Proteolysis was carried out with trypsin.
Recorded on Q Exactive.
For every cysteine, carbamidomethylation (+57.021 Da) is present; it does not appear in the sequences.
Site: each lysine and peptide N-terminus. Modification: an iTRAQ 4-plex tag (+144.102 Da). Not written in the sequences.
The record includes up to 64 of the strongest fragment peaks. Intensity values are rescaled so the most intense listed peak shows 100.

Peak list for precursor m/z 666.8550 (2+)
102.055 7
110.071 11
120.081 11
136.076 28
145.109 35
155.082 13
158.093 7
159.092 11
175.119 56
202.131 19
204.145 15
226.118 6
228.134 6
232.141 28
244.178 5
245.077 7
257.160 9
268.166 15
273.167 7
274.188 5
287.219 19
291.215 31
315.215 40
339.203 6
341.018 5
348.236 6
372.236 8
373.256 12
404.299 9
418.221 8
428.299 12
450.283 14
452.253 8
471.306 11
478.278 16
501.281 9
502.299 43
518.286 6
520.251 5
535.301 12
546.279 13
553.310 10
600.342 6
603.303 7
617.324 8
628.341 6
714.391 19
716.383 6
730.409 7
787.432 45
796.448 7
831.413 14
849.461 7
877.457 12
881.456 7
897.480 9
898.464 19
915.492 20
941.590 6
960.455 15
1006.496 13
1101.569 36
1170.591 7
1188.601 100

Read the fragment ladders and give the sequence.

Precursor m/z = 666.8550, charge = 2+, neutral mass = 1331.695 Da.

Beginning at water plus a proton (19.018), read the y ions from the C-terminus:
y1 175.119: +156.101 = R
y2 274.188: +99.069 = V
y3 373.256: +99.068 = V
y4 502.299: +129.043 = E
y5 617.324: +115.025 = D
y6 730.409: +113.085 = L/I
y7 787.432: +57.023 = G
y8 915.492: +128.060 = Q
y9 1101.569: +186.077 = W
Gap between the last y ion and the whole peptide (MH+): 231.13 = S with the terminal +144.10

Take a proton (1.007) as the start and read the b series from the N-terminus:
b1 232.141: +231.134 = S with the terminal +144.10
b2 418.221: +186.080 = W
b3 546.279: +128.058 = Q
b4 603.303: +57.024 = G
b5 716.383: +113.080 = L/I
b6 831.413: +115.030 = D
b7 960.455: +129.042 = E
What is left from the last b ion to MH+ less water: 354.24 = unidentified residues

The matching sequence is SWQGLDEVVR, which has a calculated mass of 1331.696 Da. The steps do not tell L from I, so the letters chosen there are not shown by the ladders.

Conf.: 99%
Peak annotations: 175.119 [y1+ +R], 274.188 [y2+ +V], 373.256 [y3+ +V], 502.299 [y4+ +E], 617.324 [y5+ +D], 730.409 [y6+ +L], 787.432 [y7+ +G], 915.492 [y8+ +Q], 1101.569 [y9+ +W], 232.141 [b1+ +S], 418.221 [b2+ +W], 546.279 [b3+ +Q], 603.303 [b4+ +G], 716.383 [b5+ +L], 831.413 [b6+ +D], 960.455 [b7+ +E], 158.093 [y1-NH3+], 257.160 [y2-NH3+], 897.480 [y8-H2O+], 898.464 [y8-NH3+], 204.145 [a1+], 518.286 [a3+], 245.077 [internal DE], 102.055 [E immonium], 159.092 [W immonium], 145.109 [cleaved tag]